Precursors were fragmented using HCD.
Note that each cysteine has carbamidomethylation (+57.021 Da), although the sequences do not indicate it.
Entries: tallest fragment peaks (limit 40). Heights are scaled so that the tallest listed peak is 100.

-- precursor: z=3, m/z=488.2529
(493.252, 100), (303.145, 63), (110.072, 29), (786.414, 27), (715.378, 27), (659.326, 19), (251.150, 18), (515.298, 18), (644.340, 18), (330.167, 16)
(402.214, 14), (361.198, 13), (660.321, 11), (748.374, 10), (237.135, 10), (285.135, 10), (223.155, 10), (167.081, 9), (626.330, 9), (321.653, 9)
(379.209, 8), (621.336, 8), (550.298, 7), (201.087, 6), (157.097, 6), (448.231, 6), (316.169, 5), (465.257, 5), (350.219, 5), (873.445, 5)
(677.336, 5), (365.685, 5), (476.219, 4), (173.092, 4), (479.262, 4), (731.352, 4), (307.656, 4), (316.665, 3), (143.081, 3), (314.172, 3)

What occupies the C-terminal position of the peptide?
F, phenylalanine.

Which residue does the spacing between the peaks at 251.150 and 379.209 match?
The two peaks differ by 128.059; this matches glutamine (Q), residue mass 128.059.

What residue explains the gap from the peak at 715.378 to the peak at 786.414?
A residue mass of 71.037, that of alanine (A), matches the observed gap of 71.036.

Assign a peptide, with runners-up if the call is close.
* HIQNPSAAELVHF (secure)

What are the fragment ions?
b4 = 493.25, y2 = 303.15, immonium H = 110.07, y7 = 786.41, y6 = 715.38, b6-H2O = 659.33, b2 = 251.15, y4 = 515.30, y5 = 644.34, b6-H2O++ = 330.17, y3 = 402.21, b3-H2O = 361.20, b7 = 748.37, internal VH = 237.14, y2-H2O = 285.14, a2 = 223.16, y5-H2O = 626.33, b3 = 379.21, internal AE = 201.09, a4 = 465.26, internal LVH = 350.22, y8 = 873.45, b6 = 677.34, b7-H2O++ = 365.69, internal AE-CO = 173.09, internal ELVH = 479.26, b7-NH3 = 731.35, internal AA = 143.08, internal AEL = 314.17

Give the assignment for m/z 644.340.
m/z 644.340 is due to y5, that is, the last 5 residues (ELVHF), charge 1+.

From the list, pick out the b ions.
b2, b3, b4, b6 and b7.

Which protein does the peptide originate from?
Epidermal growth factor receptor kinase substrate 8-like protein 2 (EPS8L2, Q9H6S3), residues 334 to 346.

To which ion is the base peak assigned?
m/z 493.252 is identified as b4, representing the first 4 residues (HIQN), charge 1+.